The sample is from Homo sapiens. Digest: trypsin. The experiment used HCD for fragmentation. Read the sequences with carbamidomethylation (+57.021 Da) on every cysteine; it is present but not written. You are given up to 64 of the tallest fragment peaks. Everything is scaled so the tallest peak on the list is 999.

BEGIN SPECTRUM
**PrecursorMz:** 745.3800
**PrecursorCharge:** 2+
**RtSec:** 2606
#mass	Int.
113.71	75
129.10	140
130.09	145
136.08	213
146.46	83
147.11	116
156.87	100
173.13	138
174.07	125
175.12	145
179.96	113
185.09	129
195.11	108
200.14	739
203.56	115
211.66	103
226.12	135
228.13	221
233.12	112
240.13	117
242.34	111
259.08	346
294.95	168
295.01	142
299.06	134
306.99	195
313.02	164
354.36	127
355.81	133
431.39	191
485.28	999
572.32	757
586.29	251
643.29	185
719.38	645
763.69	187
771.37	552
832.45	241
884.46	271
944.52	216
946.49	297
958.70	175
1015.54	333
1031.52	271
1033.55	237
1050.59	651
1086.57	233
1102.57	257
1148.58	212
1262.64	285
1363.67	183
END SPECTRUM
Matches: {"NLNNSNLFSPVNR with an M+1 precursor": 0.75, "NLNN[Deamidated]SNLFSPVNR": 0.15}
The extra dalton could be deamidation or an isotope peak.
From protein: Nuclear pore complex protein Nup98-Nup96 (NUP98, P52948)
Assignments (top candidate):
175.12  y1
200.14  a2
228.13  b2
485.28  y4
572.32  y5
719.38  y6
832.45  y7
1015.54  y9-H2O
1033.55  y9